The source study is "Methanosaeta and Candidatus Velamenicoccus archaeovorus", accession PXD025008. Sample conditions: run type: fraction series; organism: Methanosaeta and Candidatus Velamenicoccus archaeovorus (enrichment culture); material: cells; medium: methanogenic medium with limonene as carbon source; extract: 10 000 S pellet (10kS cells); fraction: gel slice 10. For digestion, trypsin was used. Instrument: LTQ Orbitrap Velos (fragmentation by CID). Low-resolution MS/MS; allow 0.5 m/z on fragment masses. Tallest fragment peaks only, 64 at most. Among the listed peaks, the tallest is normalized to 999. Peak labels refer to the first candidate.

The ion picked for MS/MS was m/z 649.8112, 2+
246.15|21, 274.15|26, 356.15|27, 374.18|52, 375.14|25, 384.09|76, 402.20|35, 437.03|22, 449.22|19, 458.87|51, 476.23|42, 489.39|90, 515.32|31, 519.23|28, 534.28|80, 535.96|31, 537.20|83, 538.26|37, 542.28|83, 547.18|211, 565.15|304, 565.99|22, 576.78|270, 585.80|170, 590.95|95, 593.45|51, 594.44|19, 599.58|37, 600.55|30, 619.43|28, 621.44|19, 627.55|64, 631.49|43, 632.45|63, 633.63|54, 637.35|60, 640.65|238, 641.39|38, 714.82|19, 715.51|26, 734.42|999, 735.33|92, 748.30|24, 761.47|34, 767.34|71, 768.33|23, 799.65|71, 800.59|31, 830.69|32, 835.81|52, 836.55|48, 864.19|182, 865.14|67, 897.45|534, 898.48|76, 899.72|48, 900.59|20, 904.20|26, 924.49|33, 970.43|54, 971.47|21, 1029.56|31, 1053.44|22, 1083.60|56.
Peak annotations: 246.15 y2; 374.18 a4; 384.09 b4-H2O; 402.20 b4; 537.20 a5; 538.26 y4; 542.28 y8²⁺; 547.18 b5-H2O; 565.15 b5; 565.99 b5+i; 576.78 y9-H2O²⁺; 585.80 y9²⁺; 619.43 y5-H2O; 637.35 y5; 640.65 parent-H2O²⁺; 734.42 y6; 735.33 y6+i; 761.47 b7; 897.45 y7; 898.48 y7+i; 924.49 b8; 1053.44 b9; 1083.60 y8
Top hit: GASWYPVYEAR
Estimated confidence: 0.99
PTMs: none; Monoisotopic mass: 1297.6091 Da; Precursor mass error: -1.0 ppm; Bonds covered: 8 of 10; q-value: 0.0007; Precursor neutral mass: 1297.608 Da